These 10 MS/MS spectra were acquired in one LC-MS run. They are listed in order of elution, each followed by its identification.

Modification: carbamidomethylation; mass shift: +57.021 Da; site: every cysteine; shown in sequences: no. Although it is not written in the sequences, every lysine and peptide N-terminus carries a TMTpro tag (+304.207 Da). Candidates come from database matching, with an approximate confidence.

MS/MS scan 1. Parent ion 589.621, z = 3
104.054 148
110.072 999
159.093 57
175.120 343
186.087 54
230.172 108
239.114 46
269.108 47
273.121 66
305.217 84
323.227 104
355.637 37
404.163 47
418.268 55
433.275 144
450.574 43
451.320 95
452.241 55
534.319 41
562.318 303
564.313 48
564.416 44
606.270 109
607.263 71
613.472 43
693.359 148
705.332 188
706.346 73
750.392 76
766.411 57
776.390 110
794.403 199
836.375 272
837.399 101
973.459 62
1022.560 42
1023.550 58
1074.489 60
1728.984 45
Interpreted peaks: 104.054 -> M immonium; 110.072 -> H immonium; 175.120 -> y1; 186.087 -> int NA; 239.114 -> int TH; 269.108 -> int HM; 273.121 -> y2-NH3; 305.217 -> intact tag; 404.163 -> y3-NH3; 433.275 -> b1; 534.319 -> a2; 562.318 -> b2; 606.270 -> y5; 693.359 -> b3; 705.332 -> y6; 766.411 -> a4; 776.390 -> b4-H2O; 794.403 -> b4; 836.375 -> y7; 1074.489 -> y9
Leading candidate: QEMTHMVNAMDR
Probability: 90%
Lower-ranked matches: none
Elemental formula: C65[13C]7H120N20[15N]2O23S3; Calculated monoisotopic mass: 1765.8234 Da

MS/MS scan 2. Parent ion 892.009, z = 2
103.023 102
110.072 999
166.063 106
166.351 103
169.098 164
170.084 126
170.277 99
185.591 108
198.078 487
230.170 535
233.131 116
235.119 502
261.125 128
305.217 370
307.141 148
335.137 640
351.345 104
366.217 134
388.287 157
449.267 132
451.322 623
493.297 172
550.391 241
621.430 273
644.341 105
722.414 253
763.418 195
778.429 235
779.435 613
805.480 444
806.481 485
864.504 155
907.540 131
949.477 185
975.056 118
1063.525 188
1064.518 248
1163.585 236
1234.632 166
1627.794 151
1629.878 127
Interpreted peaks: 305.217 -> intact tag; 449.267 -> b2; 451.322 -> y1; 550.391 -> y2; 621.430 -> y3; 763.418 -> b4; 949.477 -> b6; 1063.525 -> b7
Leading candidate: GSWQGENVAVK
Probability: 99%
Lower-ranked matches: none
Elemental formula: C67[13C]14H129N17[15N]4O23; Calculated monoisotopic mass: 1781.9921 Da; Protein match: Activin receptor type-1 (Acvr1, P37172)

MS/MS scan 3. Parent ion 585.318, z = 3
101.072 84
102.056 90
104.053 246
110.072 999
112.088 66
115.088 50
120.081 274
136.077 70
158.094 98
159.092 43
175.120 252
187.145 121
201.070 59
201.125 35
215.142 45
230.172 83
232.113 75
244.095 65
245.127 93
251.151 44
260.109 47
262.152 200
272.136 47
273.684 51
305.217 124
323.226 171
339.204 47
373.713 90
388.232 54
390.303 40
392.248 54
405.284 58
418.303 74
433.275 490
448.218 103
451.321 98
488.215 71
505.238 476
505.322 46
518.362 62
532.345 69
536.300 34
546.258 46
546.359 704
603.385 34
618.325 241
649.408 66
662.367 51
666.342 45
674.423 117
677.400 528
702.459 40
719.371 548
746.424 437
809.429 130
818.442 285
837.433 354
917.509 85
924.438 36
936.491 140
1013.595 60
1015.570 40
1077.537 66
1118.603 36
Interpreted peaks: 101.072 -> Q immonium; 102.056 -> E immonium; 104.053 -> M immonium; 112.088 -> R-NH3 immonium; 158.094 -> y1-NH3; 175.120 -> y1; 187.145 -> int TL-CO; 201.125 -> int VT; 215.142 -> int TL; 232.113 -> int CV-CO; 244.095 -> int GGE; 245.127 -> y2-NH3; 260.109 -> int CV; 262.152 -> y2; 305.217 -> intact tag; 405.284 -> a1; 433.275 -> b1; 448.218 -> y4; 488.215 -> y5-NH3; 505.238 -> y5; 518.362 -> a2; 546.359 -> b2; 618.325 -> y6; 649.408 -> a3; 677.400 -> b3; 719.371 -> y7; 818.442 -> y8; 837.433 -> b4; 917.509 -> y9; 1077.537 -> y10; 1118.603 -> b7-H2O
Leading candidate: QLMCVVTLGGESR
Probability: 99%
Lower-ranked matches: none
Elemental formula: C67[13C]7H129N19[15N]2O23S2; Calculated monoisotopic mass: 1752.9187 Da; Protein match: Intercellular adhesion molecule 5 (Icam5, Q60625)

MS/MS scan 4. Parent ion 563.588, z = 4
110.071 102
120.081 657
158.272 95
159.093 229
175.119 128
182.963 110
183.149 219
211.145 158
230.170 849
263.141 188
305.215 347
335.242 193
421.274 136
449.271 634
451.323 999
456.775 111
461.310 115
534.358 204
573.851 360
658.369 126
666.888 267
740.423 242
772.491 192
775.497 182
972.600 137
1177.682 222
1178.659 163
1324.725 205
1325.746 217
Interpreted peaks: 120.081 -> F immonium; 159.093 -> W immonium; 183.149 -> int IP-CO; 211.145 -> int IP; 305.215 -> intact tag; 421.274 -> a2; 449.271 -> b2; 451.323 -> y1; 534.358 -> a3; 573.851 -> y7++; 658.369 -> y8-NH3++; 666.888 -> y8++; 740.423 -> y9++; 772.491 -> b5; 775.497 -> y4
Leading candidate: GSIPIFWSQRPNLK
Probability: 90%
Lower-ranked matches: none
Elemental formula: C93[13C]14H169N23[15N]4O25; Calculated monoisotopic mass: 2250.3134 Da; Protein match: Phosphatidylinositol-3-phosphatase SAC1 (Sacm1l, Q9EP69)

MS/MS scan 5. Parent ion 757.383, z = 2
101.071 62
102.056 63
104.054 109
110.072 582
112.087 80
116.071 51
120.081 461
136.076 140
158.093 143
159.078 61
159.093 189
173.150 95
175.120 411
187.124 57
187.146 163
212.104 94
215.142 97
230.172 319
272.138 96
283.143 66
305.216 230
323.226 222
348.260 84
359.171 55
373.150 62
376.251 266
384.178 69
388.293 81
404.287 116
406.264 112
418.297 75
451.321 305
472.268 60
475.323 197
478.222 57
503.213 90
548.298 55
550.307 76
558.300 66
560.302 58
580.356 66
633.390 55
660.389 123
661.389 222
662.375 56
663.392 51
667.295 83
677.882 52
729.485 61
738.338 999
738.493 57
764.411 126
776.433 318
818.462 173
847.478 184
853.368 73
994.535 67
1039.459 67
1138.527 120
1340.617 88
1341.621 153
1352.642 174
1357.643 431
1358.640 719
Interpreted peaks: 112.087 -> R-NH3 immonium; 120.081 -> F immonium; 158.093 -> y1-NH3; 159.093 -> W immonium; 175.120 -> y1; 272.138 -> y2-NH3; 305.216 -> intact tag; 348.260 -> a1; 373.150 -> int WDA; 376.251 -> b1; 475.323 -> b2; 503.213 -> y4-NH3; 661.389 -> b3; 667.295 -> y5; 738.338 -> y6; 776.433 -> b4; 847.478 -> b5; 853.368 -> y7; 994.535 -> b6; 1039.459 -> y8; 1138.527 -> y9
Leading candidate: AVWDAFCANR
Probability: 99%
Lower-ranked matches: none
Elemental formula: C61[13C]7H101N17[15N]2O18S; Calculated monoisotopic mass: 1512.7468 Da; Protein match: Trafficking protein particle complex subunit 11 (Trappc11, B2RXC1)

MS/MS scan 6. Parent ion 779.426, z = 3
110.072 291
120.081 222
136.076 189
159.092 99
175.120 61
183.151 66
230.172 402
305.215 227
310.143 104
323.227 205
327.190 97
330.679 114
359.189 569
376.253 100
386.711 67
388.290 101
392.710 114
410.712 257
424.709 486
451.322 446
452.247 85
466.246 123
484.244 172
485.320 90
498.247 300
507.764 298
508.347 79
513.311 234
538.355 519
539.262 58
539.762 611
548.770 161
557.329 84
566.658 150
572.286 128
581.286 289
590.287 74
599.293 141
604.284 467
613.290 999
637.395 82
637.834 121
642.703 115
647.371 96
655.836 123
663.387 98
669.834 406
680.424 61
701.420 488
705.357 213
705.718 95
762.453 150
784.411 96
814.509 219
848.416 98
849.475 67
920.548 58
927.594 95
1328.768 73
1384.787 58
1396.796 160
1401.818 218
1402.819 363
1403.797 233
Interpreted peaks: 110.072 -> H immonium; 120.081 -> F immonium; 136.076 -> Y immonium; 305.215 -> intact tag; 330.679 -> b3++; 359.189 -> b4++; 376.253 -> b1; 424.709 -> b5++; 451.322 -> y1; 485.320 -> a2; 498.247 -> b6++; 513.311 -> b2; 538.355 -> y2; 539.762 -> b7-H2O++; 548.770 -> b7++; 604.284 -> b8-H2O++; 613.290 -> b8++; 669.834 -> b9++; 701.420 -> y3; 705.357 -> b10++; 784.411 -> b5-CH4SO; 814.509 -> y4; 848.416 -> b5; 927.594 -> y5
Leading candidate: AHM[Oxidation]GMFTELAILYSK
Probability: 98%
Lower-ranked matches: none
Elemental formula: C94[13C]14H172N20[15N]4O28S2; Calculated monoisotopic mass: 2335.2565 Da

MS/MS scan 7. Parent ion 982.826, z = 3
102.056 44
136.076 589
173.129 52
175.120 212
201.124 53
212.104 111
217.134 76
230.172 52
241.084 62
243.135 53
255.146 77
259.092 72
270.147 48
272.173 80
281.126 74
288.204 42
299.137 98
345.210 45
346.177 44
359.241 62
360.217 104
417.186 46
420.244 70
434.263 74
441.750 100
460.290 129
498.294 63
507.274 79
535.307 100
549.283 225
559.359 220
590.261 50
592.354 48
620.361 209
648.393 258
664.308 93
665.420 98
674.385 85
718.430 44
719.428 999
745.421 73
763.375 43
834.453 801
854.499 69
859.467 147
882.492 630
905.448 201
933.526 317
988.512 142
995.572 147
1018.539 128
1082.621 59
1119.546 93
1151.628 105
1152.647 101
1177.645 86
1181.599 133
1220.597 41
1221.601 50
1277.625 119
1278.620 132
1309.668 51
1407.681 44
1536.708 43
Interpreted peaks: 102.056 -> E immonium; 136.076 -> Y immonium; 173.129 -> int LS-CO; 175.120 -> y1; 201.124 -> int LS; 241.084 -> int EE-H2O; 243.135 -> int LE; 259.092 -> int EE; 288.204 -> y2; 359.241 -> y3; 434.263 -> b1; 460.290 -> y4; 535.307 -> b2; 559.359 -> y5; 648.393 -> b3; 674.385 -> y6; 719.428 -> b4; 745.421 -> y7; 854.499 -> a5; 859.467 -> y8; 882.492 -> b5; 988.512 -> y9; 995.572 -> b6; 1082.621 -> b7; 1119.546 -> y10; 1151.628 -> b8-H2O; 1220.597 -> y11; 1221.601 -> y11 isotope; 1277.625 -> y12; 1278.620 -> y12 isotope
Leading candidate: ETLAYLSSLEEEGTMENADVTALR
Probability: 99%
Lower-ranked matches: none
Elemental formula: C119[13C]7H205N29[15N]2O47S; Calculated monoisotopic mass: 2945.4500 Da; Protein match: Huntingtin-interacting protein 1 (Hip1, Q8VD75)
Likely interfering peptide: DSLVDVPFPNSYQYIAAVDYNPR (3+), giving 272.173 -> y2; 507.274 -> b2; 549.283 -> y4; 620.361 -> b3; 664.308 -> y5; 763.375 -> y6; 834.453 -> b5; 905.448 -> y8; 933.526 -> b6; 1018.539 -> y9; 1177.645 -> b8; 1181.599 -> y10

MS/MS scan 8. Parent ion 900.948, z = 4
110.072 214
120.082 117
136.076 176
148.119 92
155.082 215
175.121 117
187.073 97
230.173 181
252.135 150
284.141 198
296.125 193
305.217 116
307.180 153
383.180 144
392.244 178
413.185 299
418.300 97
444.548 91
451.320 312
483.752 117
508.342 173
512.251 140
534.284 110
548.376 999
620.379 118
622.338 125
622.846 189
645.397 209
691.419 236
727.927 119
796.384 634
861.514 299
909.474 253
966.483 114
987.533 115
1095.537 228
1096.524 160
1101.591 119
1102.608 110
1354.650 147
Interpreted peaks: 120.082 -> F immonium; 136.076 -> Y immonium; 155.082 -> int PG; 187.073 -> int GE; 252.135 -> int PGP; 284.141 -> int PW; 305.217 -> intact tag; 383.180 -> int PGPM; 392.244 -> a1; 413.185 -> int PWE; 451.320 -> y1; 512.251 -> int PWEV; 534.284 -> b2; 548.376 -> y2; 622.338 -> y9++; 796.384 -> b4; 861.514 -> y5; 909.474 -> b5; 966.483 -> b6; 1095.537 -> b7; 1354.650 -> b9
Leading candidate: DNFDIGEVCPWEVYDLTPGPMPSEPK
Probability: 90%
Lower-ranked matches: none
Elemental formula: C150[13C]14H244N32[15N]4O50S2; Calculated monoisotopic mass: 3599.7450 Da; Protein match: Metabotropic glycine receptor (Gpr158, Q8C419)

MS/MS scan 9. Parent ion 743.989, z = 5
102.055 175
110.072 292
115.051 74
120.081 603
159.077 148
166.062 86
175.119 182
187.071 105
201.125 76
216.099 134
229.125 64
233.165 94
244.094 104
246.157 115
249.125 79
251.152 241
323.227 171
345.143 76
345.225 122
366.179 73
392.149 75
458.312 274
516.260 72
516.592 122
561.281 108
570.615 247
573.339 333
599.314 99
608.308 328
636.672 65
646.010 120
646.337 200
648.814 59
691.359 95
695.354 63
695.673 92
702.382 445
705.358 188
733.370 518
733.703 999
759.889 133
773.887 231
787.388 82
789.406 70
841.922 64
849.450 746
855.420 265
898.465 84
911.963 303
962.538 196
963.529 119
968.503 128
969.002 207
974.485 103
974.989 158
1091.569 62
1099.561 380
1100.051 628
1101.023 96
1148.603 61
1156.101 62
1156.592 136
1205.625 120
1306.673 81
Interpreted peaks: 102.055 -> E immonium; 110.072 -> H immonium; 115.051 -> int GG; 120.081 -> F immonium; 159.077 -> int TG; 175.119 -> y1; 187.071 -> int EG; 201.125 -> int SI; 216.099 -> int TGG; 244.094 -> int GGE; 246.157 -> y2; 345.143 -> int TGGE; 345.225 -> y3; 392.149 -> int FED; 458.312 -> y4; 516.260 -> b11+++; 516.592 -> b11+++ isotope; 570.615 -> b12+++; 573.339 -> y5; 599.314 -> b8-H2O++; 646.010 -> b14+++; 702.382 -> y6; 705.358 -> b10++; 733.370 -> b16+++; 733.703 -> b16+++ isotope; 773.887 -> b11++; 849.450 -> y7; 855.420 -> b12++; 911.963 -> b13++; 962.538 -> y8; 968.503 -> b14++; 969.002 -> b14++ isotope; 1099.561 -> b16++; 1148.603 -> y10; 1156.101 -> b17++; 1205.625 -> y11; 1306.673 -> y12
Leading candidate: LHDSISEEGHHYLIFDLVTGGELFEDIVAR
Probability: 99%
Lower-ranked matches: none
Elemental formula: C162[13C]7H256N40[15N]2O52; Calculated monoisotopic mass: 3714.8854 Da; Protein match: Calcium/calmodulin-dependent protein kinase type II subunit alpha (Camk2a, P11798)

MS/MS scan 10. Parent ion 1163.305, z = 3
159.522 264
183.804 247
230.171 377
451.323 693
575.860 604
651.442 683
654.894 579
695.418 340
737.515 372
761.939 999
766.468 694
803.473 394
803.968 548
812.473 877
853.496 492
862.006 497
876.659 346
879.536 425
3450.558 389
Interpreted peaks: 451.323 -> y1; 575.860 -> b5++; 651.442 -> y3; 654.894 -> b7++; 695.418 -> b8-H2O++; 737.515 -> b1; 761.939 -> b9++; 766.468 -> y4; 803.473 -> b10-H2O++; 803.968 -> b10-NH3++; 812.473 -> b10++; 853.496 -> b11-NH3++; 862.006 -> b11++; 879.536 -> y5
Leading candidate: KVNAEGTVDTVFSEVCTYLDSLK
Probability: 90%
Lower-ranked matches: none
Elemental formula: C136[13C]21H254N30[15N]6O49S; Calculated monoisotopic mass: 3486.8738 Da; Protein match: Adenylate kinase isoenzyme 1 (Ak1, Q9R0Y5)

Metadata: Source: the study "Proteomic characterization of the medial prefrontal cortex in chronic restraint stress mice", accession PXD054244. Taxon: Mus musculus. Medial prefrontal cortex lysed in SDS buffer with protease inhibitors, reduced with DTT, alkylated with iodoacetamide, acetone precipitated, digested, TMT labelled; LC-MS/MS on Orbitrap Fusion Lumos. Experimental condition: material: medial prefrontal cortex. The sample was digested using trypsin. MS instrument: Orbitrap Fusion Lumos.